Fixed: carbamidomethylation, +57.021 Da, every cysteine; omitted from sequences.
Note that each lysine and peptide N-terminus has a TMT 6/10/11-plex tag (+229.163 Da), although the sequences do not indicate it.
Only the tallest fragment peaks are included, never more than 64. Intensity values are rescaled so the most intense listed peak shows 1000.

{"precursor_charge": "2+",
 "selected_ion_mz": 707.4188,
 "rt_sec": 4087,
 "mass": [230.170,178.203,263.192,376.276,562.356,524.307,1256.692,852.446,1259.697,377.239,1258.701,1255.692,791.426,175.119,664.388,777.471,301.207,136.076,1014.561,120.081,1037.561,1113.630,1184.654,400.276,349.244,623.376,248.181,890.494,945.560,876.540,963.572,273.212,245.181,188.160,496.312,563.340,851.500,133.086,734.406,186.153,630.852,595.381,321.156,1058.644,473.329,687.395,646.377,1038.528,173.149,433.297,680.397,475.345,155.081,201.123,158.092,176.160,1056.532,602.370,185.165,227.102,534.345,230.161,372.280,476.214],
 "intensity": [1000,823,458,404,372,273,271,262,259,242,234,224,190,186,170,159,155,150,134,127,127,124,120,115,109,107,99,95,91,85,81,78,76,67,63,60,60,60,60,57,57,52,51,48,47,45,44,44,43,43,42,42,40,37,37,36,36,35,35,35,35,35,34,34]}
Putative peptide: AVYTLVSLYR, probability 0.99
Modifications: only the fixed ones; Molecular formula: C64[13C]4H109N14[15N]O17; Precursor error: +0.0 ppm; Bond coverage: 8 of 9; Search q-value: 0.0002; Source protein: Diablo IAP-binding mitochondrial protein (Diablo, Q9JIQ3); Position in protein: 104-113; Organism: Mus musculus; Precursor neutral mass: 1412.823 Da; Order taken from the database: L8-Y9
Peak labels: 136.08 = immonium Y, 158.09 = y1-NH3, 175.12 = y1, 230.17 = tag ion, 273.21 = a1, 301.21 = b1, 321.16 = y2-NH3, 372.28 = a2, 400.28 = b2, 563.34 = b3, 646.38 = b4-H2O, 664.39 = b4, 777.47 = b5, 851.50 = y7, 876.54 = b6, 945.56 = b7-H2O, 963.57 = b7, 1014.56 = y8, 1058.64 = b8-H2O, 1113.63 = y9

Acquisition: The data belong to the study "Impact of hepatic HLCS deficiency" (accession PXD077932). The analysed material came from Mus musculus. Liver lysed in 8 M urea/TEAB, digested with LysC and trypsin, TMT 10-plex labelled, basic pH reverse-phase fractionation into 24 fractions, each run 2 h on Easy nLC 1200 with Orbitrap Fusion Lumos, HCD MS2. Conditions of this sample: run type: fraction series; material: liver; genotype: Hlcs floxed; time: 24 h fasted; tmt mix: eGFP-injected control and iCre-injected Hlcs liver knockout; fraction: 24. The peptides result from digestion with trypsin. Precursors were fragmented using HCD; instrument: Orbitrap Fusion Lumos.